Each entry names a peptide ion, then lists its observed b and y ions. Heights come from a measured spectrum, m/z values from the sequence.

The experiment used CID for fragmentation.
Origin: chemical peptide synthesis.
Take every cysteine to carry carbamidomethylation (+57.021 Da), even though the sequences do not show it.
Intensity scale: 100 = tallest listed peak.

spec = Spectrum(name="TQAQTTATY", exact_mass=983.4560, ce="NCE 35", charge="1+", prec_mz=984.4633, peaks=[(283.1288,1,"y_2"),(301.1506,2,"b_3"),(354.1660,1,"y_3"),(429.2092,12,"b_4"),(455.2137,10,"y_4"),(530.2569,15,"b_5"),(556.2613,19,"y_5"),(631.3046,26,"b_6"),(684.3199,100,"y_6"),(702.3417,60,"b_7"),(755.3570,18,"y_7"),(803.3893,72,"b_8"),(883.4156,1,"y_8")])

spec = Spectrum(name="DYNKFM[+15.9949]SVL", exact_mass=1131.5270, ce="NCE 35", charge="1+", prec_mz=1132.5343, peaks=[(318.2024,1,"y_3"),(393.1405,2,"b_3"),(465.2378,1,"y_4"),(521.2354,8,"b_4"),(612.3062,2,"y_5"),(668.3038,21,"b_5"),(740.4011,7,"y_6"),(815.3392,25,"b_6"),(854.4440,10,"y_7"),(902.3713,19,"b_7"),(1001.4397,100,"b_8"),(1017.5074,18,"y_8")])

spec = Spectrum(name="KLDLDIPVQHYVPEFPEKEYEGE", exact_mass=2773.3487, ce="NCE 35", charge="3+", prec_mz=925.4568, peaks=[(293.1658,1,"b_5(2+)"),(334.1245,1,"y_3"),(357.2133,2,"b_3"),(398.2342,1,"b_7(2+)"),(442.1876,1,"y_7(2+)"),(447.7684,1,"b_8(2+)"),(470.2973,2,"b_4"),(490.7140,1,"y_8(2+)"),(497.1878,1,"y_4"),(564.2482,1,"y_9(2+)"),(580.3271,28,"b_10(2+)"),(585.3243,11,"b_5"),(626.2304,2,"y_5"),(628.7695,1,"y_10(2+)"),(661.8588,54,"b_11(2+)"),(677.2959,11,"y_11(2+)"),(698.4083,23,"b_6"),(711.3930,100,"b_12(2+)"),(726.8301,3,"y_12(2+)"),(754.3254,5,"y_6"),(759.9194,3,"b_13(2+)"),(795.4611,2,"b_7"),(808.3618,1,"y_13(2+)"),(824.4407,12,"b_14(2+)"),(876.8912,7,"y_14(2+)"),(883.3680,1,"y_7"),(894.5295,4,"b_8"),(897.9749,28,"b_15(2+)"),(940.9205,1,"y_15(2+)"),(946.5013,1,"b_16(2+)"),(980.4207,22,"y_8"),(990.4547,1,"y_16(2+)"),(1011.0226,7,"b_17(2+)"),(1022.5881,18,"b_9"),(1038.9811,28,"y_17(2+)"),(1075.0701,4,"b_18(2+)"),(1095.5231,26,"y_18(2+)"),(1127.4891,12,"y_9"),(1139.5913,5,"b_19(2+)"),(1153.0366,8,"y_19(2+)"),(1159.6470,4,"b_10"),(1209.5786,10,"y_20(2+)"),(1221.1230,8,"b_20(2+)"),(1256.5317,2,"y_10"),(1267.0920,14,"y_21(2+)"),(1285.6443,5,"b_21(2+)"),(1322.7103,3,"b_11"),(1323.6342,17,"y_22(2+)"),(1353.5845,89,"y_11"),(1421.7787,12,"b_12"),(1452.6530,11,"y_12"),(1518.8315,1,"b_13"),(1615.7162,3,"y_13"),(1647.8740,1,"b_14"),(1752.7751,1,"y_14"),(1794.9425,1,"b_15"),(1880.8337,1,"y_15"),(1979.9021,1,"y_16")])

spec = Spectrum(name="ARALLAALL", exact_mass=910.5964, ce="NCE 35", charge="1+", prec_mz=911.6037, peaks=[(299.1826,5,"b_3"),(316.2231,1,"y_3"),(387.2602,1,"y_4"),(412.2667,13,"b_4"),(500.3443,1,"y_5"),(525.3508,16,"b_5"),(596.3879,23,"b_6"),(613.4283,2,"y_6"),(667.4250,55,"b_7"),(684.4655,1,"y_7"),(780.5090,100,"b_8"),(840.5665,4,"y_8")])

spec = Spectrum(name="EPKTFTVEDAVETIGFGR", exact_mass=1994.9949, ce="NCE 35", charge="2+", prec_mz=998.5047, peaks=[(355.1976,3,"b_3"),(379.2088,8,"y_3"),(436.2303,57,"y_4"),(456.2453,3,"b_4"),(475.2587,3,"y_9(2+)"),(524.2533,1,"b_9(2+)"),(532.7722,2,"y_10(2+)"),(549.3143,18,"y_5"),(597.2935,1,"y_11(2+)"),(603.3137,5,"b_5"),(609.3060,1,"b_11(2+)"),(646.8277,2,"y_12(2+)"),(650.3621,53,"y_6"),(697.3515,11,"y_13(2+)"),(704.3614,4,"b_6"),(724.3512,2,"b_13(2+)"),(779.4046,77,"y_7"),(780.8932,24,"b_14(2+)"),(803.4298,17,"b_7"),(809.4039,2,"b_15(2+)"),(821.4096,7,"y_15(2+)"),(878.4730,31,"y_8"),(882.9382,2,"b_16(2+)"),(932.4724,10,"b_8"),(949.5101,100,"y_9"),(1047.4993,19,"b_9"),(1064.5371,52,"y_10"),(1118.5364,6,"b_10"),(1193.5797,95,"y_11"),(1217.6049,19,"b_11"),(1292.6481,40,"y_12"),(1346.6475,9,"b_12"),(1393.6958,69,"y_13"),(1447.6951,4,"b_13"),(1540.7642,33,"y_14"),(1560.7792,10,"b_14"),(1617.8007,3,"b_15"),(1641.8119,33,"y_15"),(1764.8690,5,"b_16"),(1821.8905,2,"b_17"),(1866.9596,1,"y_17")])

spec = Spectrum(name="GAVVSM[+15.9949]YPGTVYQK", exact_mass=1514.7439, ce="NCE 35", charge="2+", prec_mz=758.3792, peaks=[(228.1343,4,"b_3"),(275.1714,5,"y_2"),(327.2027,7,"b_4"),(414.2347,4,"b_5"),(438.2347,40,"y_3"),(478.2478,1,"y_8(2+)"),(537.3031,11,"y_4"),(551.7655,1,"y_9(2+)"),(561.2701,13,"b_6"),(595.2816,6,"y_10(2+)"),(638.3508,4,"y_5"),(644.8157,39,"y_11(2+)"),(694.3500,15,"y_12(2+)"),(695.3723,5,"y_6"),(724.3334,57,"b_7"),(729.8685,1,"y_13(2+)"),(792.4250,100,"y_7"),(821.3862,4,"b_8"),(878.4077,2,"b_9"),(955.4883,45,"y_8"),(979.4553,8,"b_10"),(1078.5238,44,"b_11"),(1102.5238,18,"y_9"),(1189.5558,52,"y_10"),(1241.5870,14,"b_12"),(1288.6241,6,"y_11"),(1369.6456,14,"b_13"),(1387.6926,1,"y_12")])

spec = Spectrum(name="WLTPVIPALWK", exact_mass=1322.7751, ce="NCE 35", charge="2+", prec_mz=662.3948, peaks=[(300.1707,18,"b_2"),(333.1921,1,"y_2"),(364.2287,1,"y_6(2+)"),(401.2183,46,"b_3"),(446.2762,1,"y_3"),(462.2893,7,"y_8(2+)"),(498.2711,1,"b_4"),(512.8131,43,"y_9(2+)"),(517.3133,1,"y_4"),(569.3552,1,"y_10(2+)"),(597.3395,2,"b_5"),(614.3661,10,"y_5"),(710.4236,5,"b_6"),(727.4501,3,"y_6"),(807.4763,1,"b_7"),(826.5186,3,"y_7"),(878.5134,1,"b_8"),(923.5713,100,"y_8"),(991.5975,2,"b_9"),(1024.6190,59,"y_9"),(1137.7030,1,"y_10"),(1177.6769,1,"b_10")])

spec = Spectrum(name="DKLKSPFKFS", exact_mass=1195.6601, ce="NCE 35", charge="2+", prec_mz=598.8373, peaks=[(244.1292,16,"b_2"),(253.1183,20,"y_2"),(313.1708,2,"y_5(2+)"),(335.2001,1,"b_6(2+)"),(357.2133,26,"b_3"),(381.2133,10,"y_3"),(472.7818,35,"b_8(2+)"),(477.2764,6,"y_8(2+)"),(485.3082,28,"b_4"),(528.2817,26,"y_4"),(541.3239,50,"y_9(2+)"),(546.3160,100,"b_9(2+)"),(572.3402,32,"b_5"),(625.3344,25,"y_5"),(669.3930,6,"b_6"),(712.3665,50,"y_6"),(816.4614,16,"b_7"),(840.4614,36,"y_7"),(944.5564,41,"b_8"),(953.5455,32,"y_8"),(1081.6405,1,"y_9"),(1091.6248,2,"b_9")])

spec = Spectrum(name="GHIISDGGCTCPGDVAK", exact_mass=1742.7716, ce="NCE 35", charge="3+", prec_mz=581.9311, peaks=[(195.0876,3,"b_2"),(211.1315,2,"b_4(2+)"),(218.1499,6,"y_2"),(245.1370,5,"y_5(2+)"),(254.6475,2,"b_5(2+)"),(293.6634,10,"y_6(2+)"),(308.1717,4,"b_3"),(312.1610,4,"b_6(2+)"),(317.2183,11,"y_3"),(340.6718,4,"b_7(2+)"),(369.1825,11,"b_8(2+)"),(373.6787,13,"y_7(2+)"),(421.2558,5,"b_4"),(424.2025,25,"y_8(2+)"),(432.2453,5,"y_4"),(449.1978,29,"b_9(2+)"),(489.2667,11,"y_5"),(499.7216,25,"b_10(2+)"),(504.2179,19,"y_9(2+)"),(508.2878,20,"b_5"),(532.7286,11,"y_10(2+)"),(561.2393,100,"y_11(2+)"),(579.7369,1,"b_11(2+)"),(586.3195,8,"y_6"),(623.3148,26,"b_6"),(628.2634,4,"b_12(2+)"),(656.7741,4,"b_13(2+)"),(662.2688,10,"y_13(2+)"),(680.3362,3,"b_7"),(714.2875,34,"b_14(2+)"),(718.8109,4,"y_14(2+)"),(737.3577,13,"b_8"),(746.3502,43,"y_7"),(763.8218,44,"b_15(2+)"),(799.3403,45,"b_16(2+)"),(843.8823,1,"y_16(2+)"),(847.3978,29,"y_8"),(897.3883,10,"b_9"),(998.4360,4,"b_10"),(1007.4285,2,"y_9"),(1121.4714,1,"y_11"),(1158.4667,4,"b_11")])

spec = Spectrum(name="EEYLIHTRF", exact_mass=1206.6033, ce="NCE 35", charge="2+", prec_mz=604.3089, peaks=[(259.0925,7,"b_2"),(280.6506,1,"y_4(2+)"),(322.1874,7,"y_2"),(337.1927,4,"y_5(2+)"),(393.7347,5,"y_6(2+)"),(422.1558,15,"b_3"),(423.2350,31,"y_3"),(443.7189,1,"b_7(2+)"),(475.2664,49,"y_7(2+)"),(521.7695,30,"b_8(2+)"),(535.2399,15,"b_4"),(539.7877,10,"y_8(2+)"),(560.2939,100,"y_4"),(648.3239,9,"b_5"),(673.3780,51,"y_5"),(785.3828,15,"b_6"),(786.4621,25,"y_6"),(886.4305,5,"b_7"),(949.5254,14,"y_7"),(1042.5316,1,"b_8"),(1078.5680,1,"y_8")])

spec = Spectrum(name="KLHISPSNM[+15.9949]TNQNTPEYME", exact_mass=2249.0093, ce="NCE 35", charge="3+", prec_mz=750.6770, peaks=[(242.1863,1,"b_2"),(279.1009,7,"y_2"),(290.1843,1,"b_5(2+)"),(379.2452,1,"b_3"),(382.2267,2,"b_7(2+)"),(439.2481,3,"b_8(2+)"),(442.1642,5,"y_3"),(492.3293,4,"b_4"),(512.7659,6,"b_9(2+)"),(563.2897,7,"b_10(2+)"),(571.2068,2,"y_4"),(579.3613,6,"b_5"),(620.3112,13,"b_11(2+)"),(668.2596,31,"y_5"),(676.4141,23,"b_6"),(684.3405,9,"b_12(2+)"),(741.3619,52,"b_13(2+)"),(763.4461,1,"b_7"),(769.3073,3,"y_6"),(791.8857,20,"b_14(2+)"),(840.4121,5,"b_15(2+)"),(877.4890,1,"b_8"),(883.3502,2,"y_7"),(904.9334,29,"b_16(2+)"),(986.4651,100,"b_17(2+)"),(1011.4088,3,"y_8"),(1024.5244,2,"b_9"),(1051.9854,99,"b_18(2+)"),(1061.4645,1,"y_18(2+)"),(1125.4517,1,"y_9"),(1125.5721,1,"b_10"),(1226.4994,2,"y_10"),(1239.6150,1,"b_11"),(1367.6736,1,"b_12"),(1373.5348,4,"y_11"),(1487.5778,1,"y_12"),(1582.7642,1,"b_14")])

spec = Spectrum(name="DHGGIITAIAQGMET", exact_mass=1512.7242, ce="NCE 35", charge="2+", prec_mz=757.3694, peaks=[(249.1081,4,"y_2"),(253.0931,1,"b_2"),(310.1146,1,"b_3"),(367.1360,1,"b_4"),(380.1486,1,"y_3"),(437.1701,8,"y_4"),(439.7402,1,"b_9(2+)"),(475.2587,2,"b_10(2+)"),(480.2201,8,"b_5"),(539.2880,3,"b_11(2+)"),(565.2286,25,"y_5"),(567.7988,20,"b_12(2+)"),(593.3042,21,"b_6"),(633.3190,14,"b_13(2+)"),(636.2657,68,"y_6"),(694.3519,12,"b_7"),(697.8403,94,"b_14(2+)"),(749.3498,10,"y_7"),(765.3890,9,"b_8"),(820.3869,12,"y_8"),(878.4730,100,"b_9"),(921.4346,16,"y_9"),(949.5101,35,"b_10"),(1034.5187,6,"y_10"),(1077.5687,41,"b_11"),(1134.5902,7,"b_12"),(1147.6028,1,"y_11"),(1261.6456,1,"y_13"),(1265.6307,29,"b_13"),(1394.6732,2,"b_14")])

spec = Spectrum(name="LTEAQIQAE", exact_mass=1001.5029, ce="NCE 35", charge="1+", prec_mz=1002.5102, peaks=[(344.1816,1,"b_3"),(347.1561,2,"y_3"),(415.2187,7,"b_4"),(460.2402,7,"y_4"),(543.2773,29,"b_5"),(588.2988,7,"y_5"),(656.3614,84,"b_6"),(659.3359,9,"y_6"),(784.4199,65,"b_7"),(788.3785,5,"y_7"),(855.4570,100,"b_8"),(889.4261,1,"y_8")])

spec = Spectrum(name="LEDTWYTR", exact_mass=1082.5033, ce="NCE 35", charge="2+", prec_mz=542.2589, peaks=[(175.1190,2,"y_1"),(243.1339,29,"b_2"),(276.1666,7,"y_2"),(313.1583,1,"y_4(2+)"),(358.1609,11,"b_3"),(363.6821,1,"y_5(2+)"),(421.1956,1,"y_6(2+)"),(439.2299,28,"y_3"),(459.2086,10,"b_4"),(485.7169,1,"y_7(2+)"),(625.3093,22,"y_4"),(645.2878,11,"b_5"),(726.3569,18,"y_5"),(808.3512,4,"b_6"),(841.3839,100,"y_6"),(909.3989,2,"b_7"),(970.4265,7,"y_7")])